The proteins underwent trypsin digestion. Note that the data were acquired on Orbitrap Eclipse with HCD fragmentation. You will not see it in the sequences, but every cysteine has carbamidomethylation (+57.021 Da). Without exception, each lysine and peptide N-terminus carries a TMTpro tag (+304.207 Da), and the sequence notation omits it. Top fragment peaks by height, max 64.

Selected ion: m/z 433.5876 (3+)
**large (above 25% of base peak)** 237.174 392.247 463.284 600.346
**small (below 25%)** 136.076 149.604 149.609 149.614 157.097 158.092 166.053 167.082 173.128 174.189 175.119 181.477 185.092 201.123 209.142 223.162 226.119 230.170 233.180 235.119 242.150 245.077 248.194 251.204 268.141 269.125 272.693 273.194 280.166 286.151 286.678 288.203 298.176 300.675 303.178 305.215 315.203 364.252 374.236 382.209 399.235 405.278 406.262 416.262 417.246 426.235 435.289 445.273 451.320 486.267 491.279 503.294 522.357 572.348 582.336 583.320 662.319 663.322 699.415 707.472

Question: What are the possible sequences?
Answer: SAHVPSLQR (0.99)

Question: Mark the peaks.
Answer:
| m/z | ion |
|---|---|
| 157.097 | internal PS-CO |
| 158.092 | y1-NH3 |
| 167.082 | internal PS-H2O |
| 173.128 | internal SL-CO |
| 175.119 | y1 |
| 185.092 | internal PS |
| 201.123 | internal SL |
| 242.150 | internal LQ |
| 280.166 | internal PSL-H2O |
| 286.151 | y2-NH3 |
| 298.176 | internal PSL |
| 300.675 | b3 2+ |
| 303.178 | y2 |
| 305.215 | tag ion |
| 364.252 | a1 |
| 392.247 | b1 |
| 399.235 | y3-NH3 |
| 416.262 | y3 |
| 426.235 | internal PSLQ |
| 435.289 | a2 |
| 445.273 | b2-H2O |
| 463.284 | b2 |
| 486.267 | y4-NH3 |
| 503.294 | y4 |
| 572.348 | a3 |
| 582.336 | b3-H2O |
| 583.320 | y5-NH3 |
| 600.346 | b3 |
| 699.415 | b4 |